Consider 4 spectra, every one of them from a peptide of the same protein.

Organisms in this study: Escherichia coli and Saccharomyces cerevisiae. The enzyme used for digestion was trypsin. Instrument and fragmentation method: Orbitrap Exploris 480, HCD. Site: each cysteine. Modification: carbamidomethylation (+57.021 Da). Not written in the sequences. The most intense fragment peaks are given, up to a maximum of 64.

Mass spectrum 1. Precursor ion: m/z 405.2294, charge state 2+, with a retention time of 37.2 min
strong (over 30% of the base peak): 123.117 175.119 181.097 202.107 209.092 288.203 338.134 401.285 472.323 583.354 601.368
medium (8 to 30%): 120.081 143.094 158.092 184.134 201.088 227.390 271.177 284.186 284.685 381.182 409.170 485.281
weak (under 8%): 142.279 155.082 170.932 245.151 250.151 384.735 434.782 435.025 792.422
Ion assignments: y1+ +R = 175.119, y2+ +L = 288.203, y3+ +I = 401.285, y4+ +A = 472.323, y5+ +E = 601.368, b2+ +(-17.03)-QP = 209.092, b3+ +E = 338.134, b4+ +A = 409.170, y1-NH3+ = 158.092, y2-NH3+ = 271.177, y5-H2O+ = 583.354, a2+ = 181.097, int(EA) = 201.088
Possible identities:
1. (-17.03)-QPEAILR 99%

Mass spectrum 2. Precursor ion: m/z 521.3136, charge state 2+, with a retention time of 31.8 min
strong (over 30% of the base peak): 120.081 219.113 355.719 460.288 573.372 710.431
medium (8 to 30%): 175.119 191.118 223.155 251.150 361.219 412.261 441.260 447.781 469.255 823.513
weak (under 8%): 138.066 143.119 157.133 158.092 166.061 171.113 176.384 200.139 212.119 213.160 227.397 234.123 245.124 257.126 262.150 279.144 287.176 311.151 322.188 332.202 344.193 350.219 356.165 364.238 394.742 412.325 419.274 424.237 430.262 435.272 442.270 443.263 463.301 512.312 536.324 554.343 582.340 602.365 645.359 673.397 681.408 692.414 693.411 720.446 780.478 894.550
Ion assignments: y1+ +R = 175.119, y2+ +S = 262.150, y3+ +V = 361.219, y4+ +V = 460.288, y5+ +L = 573.372, y6+ +H = 710.431, y6++ = 355.719, y7+ +L = 823.513, y7++ = 412.261, y8+ +A = 894.550, y8++ = 447.781, b2+ +FA = 219.113, b4+ +LH = 469.255, b5+ +L = 582.340, b6+ +V = 681.408, b7+ +V = 780.478, y1-NH3+ = 158.092, y2-NH3+ = 245.124, y3-NH3+ = 344.193, y4-NH3+ = 443.263, y6-H2O+ = 692.414, a2+ = 191.118, a4+ = 441.260, a5+ = 554.343, precursor-H2O++ = 512.312, int(LV) = 213.160, int(LH-CO) = 223.155, int(LH) = 251.150, int(ALH) = 322.188, int(HLV) = 350.219, int(ALHL) = 435.272, int(LHLV) = 463.301, immonium F = 120.081
Possible identities:
1. FALHLVVSR 99%

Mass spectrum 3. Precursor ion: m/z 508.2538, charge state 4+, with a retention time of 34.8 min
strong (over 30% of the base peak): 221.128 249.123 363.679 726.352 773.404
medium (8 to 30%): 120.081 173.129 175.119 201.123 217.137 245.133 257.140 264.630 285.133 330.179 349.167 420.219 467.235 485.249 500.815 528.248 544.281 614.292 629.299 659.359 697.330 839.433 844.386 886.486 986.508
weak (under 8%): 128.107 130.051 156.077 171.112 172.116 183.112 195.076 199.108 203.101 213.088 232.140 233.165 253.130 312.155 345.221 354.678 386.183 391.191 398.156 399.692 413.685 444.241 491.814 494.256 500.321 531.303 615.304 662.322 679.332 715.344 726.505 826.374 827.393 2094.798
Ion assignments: y1+ +R = 175.119, y3+ +TD = 391.191, y4+ +H = 528.248, y4++ = 264.630, y5+ +T = 629.299, y6+ +P = 726.352, y6++ = 363.679, y7+ +L = 839.433, y7++ = 420.219, y8+ +F = 986.508, y9++ +T = 544.281, b2+ +HF = 285.133, b3+ +T = 386.183, b4+ +V = 485.249, b5+ +E = 614.292, b6+ +T = 715.344, b7+ +E = 844.386, y6-H2O++ = 354.678, b4-H2O+ = 467.235, b6-H2O+ = 697.330, b6-H2O++ = 349.167, b7-H2O+ = 826.374, b7-H2O++ = 413.685, a2+ = 257.140, int(PT-CO) = 171.112, int(TV-CO) = 173.129, int(TV-H2O) = 183.112, int(PT) = 199.108, int(TV) = 201.123, int(FT-CO) = 221.128, int(FT) = 249.123, immonium F = 120.081
Possible identities:
1. HFTVETEVTFLPTHTDR 99%

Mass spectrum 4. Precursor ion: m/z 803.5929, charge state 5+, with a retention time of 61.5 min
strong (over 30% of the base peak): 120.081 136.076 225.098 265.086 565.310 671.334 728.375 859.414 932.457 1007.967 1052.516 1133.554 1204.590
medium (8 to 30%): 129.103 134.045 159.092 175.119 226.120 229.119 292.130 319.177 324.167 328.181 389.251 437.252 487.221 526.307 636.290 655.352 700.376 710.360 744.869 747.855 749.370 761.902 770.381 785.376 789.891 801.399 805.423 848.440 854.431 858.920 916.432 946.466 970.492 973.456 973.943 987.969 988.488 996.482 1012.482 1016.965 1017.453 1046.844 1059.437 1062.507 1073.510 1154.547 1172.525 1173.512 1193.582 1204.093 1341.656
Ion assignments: y1+ +R = 175.119, y3+ +TI = 389.251, y4+ +H = 526.307, y5+ +E = 655.352, y5++ = 328.181, y6+ +D = 770.381, y8+ +TV = 970.492, y9+ +Y = 1133.554, y10+ +A = 1204.590, y11+ +H = 1341.656, y11++ = 671.334, y12++ +F = 744.869, y13++ +L = 801.399, y14++ +D = 858.920, y15++ +F = 932.457, y16++ +Q = 996.482, y19++ +GQM = 1154.547, y20++ +V = 1204.093, y26+++ = 1052.516, b2+ +HS = 225.098, b3+ +V = 324.167, b4+ +L = 437.252, b6+ +GA = 565.310, b7+ +Y = 728.375, b8+ +M = 859.414, b13++ = 747.855, b17++ = 946.466, y5-H2O++ = 319.177, y16-NH3++ = 987.969, b7-H2O+ = 710.360, a7+ = 700.376, int(PQ) = 226.120, int(DL) = 229.119, int(GAY) = 292.130, int(PQWSH) = 636.290, int(PQWSHI) = 749.370, immonium F = 120.081, immonium Y = 136.076, immonium W = 159.092
Possible identities:
1. HSVLGAYMPQWSHIVGQMQFDLFHAYTVDEHTIR 99%

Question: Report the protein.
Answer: Bifunctional uridylyltransferase/uridylyl-removing enzyme (glnD, Q8X8Y6, Escherichia coli).

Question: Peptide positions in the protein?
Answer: FALHLVVSR (274-282), QPEAILR (372-378), HSVLGAYMPQWSHIVGQMQFDLFHAYTVDEHTIR (441-474), HFTVETEVTFLPTHTDR (797-813).

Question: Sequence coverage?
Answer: 67 of 890 residues; coverage 8%.